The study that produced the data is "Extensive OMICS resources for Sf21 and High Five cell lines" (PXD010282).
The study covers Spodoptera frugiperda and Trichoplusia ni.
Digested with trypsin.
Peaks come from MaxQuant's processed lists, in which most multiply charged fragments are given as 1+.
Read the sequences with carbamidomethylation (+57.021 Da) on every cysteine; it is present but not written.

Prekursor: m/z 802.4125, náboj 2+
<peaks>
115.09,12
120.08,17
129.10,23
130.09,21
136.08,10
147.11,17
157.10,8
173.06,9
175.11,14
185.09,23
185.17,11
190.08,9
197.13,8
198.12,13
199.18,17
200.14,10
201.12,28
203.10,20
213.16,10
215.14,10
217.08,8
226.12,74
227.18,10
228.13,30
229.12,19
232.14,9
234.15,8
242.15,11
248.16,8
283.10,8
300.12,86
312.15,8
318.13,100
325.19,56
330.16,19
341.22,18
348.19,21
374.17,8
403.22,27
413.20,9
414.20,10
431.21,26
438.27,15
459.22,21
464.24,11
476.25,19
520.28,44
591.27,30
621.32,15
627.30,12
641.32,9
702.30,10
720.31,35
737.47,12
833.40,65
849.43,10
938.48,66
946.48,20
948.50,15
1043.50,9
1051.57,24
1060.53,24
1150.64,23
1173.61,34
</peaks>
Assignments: y1-18 (129.10), y1-17 (130.09), y1 (147.11), a2 (175.11), b2-18 (185.09), int. IL-28 (199.18), int. LN-28 (200.14), int. DI-28 (201.12), b2 (203.10), int. TD (217.08), int. IL (227.18), int. LN (228.13), int. DI (229.12), y2 (234.15), b3-18 (300.12), int. TDI-18 (312.15), b3 (318.13), int. TDI (330.16), int. ILN (341.22), y3 (348.19), a4 (403.22), b4-18 (413.20), b4 (431.21), y4-17 (459.22), y4 (476.25), y5 (591.27), b6-17 (641.32), y6-18 (702.30), y6 (720.31), y7 (833.40), y8 (946.48), y9-17 (1043.50), y9 (1060.53), y10 (1173.61)
First choice: TTDILNIIEDQNSK
Confidence: 0.99
Modified residues: none
Elemental formula: C67H114N18O27
Precursor error: +0.2 ppm
Explained intensity: 61%
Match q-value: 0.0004
Protein match: Uncharacterized protein LOC118274608 (LOC118274608, A0A9R0EPW5)
Protein's organism: Spodoptera frugiperda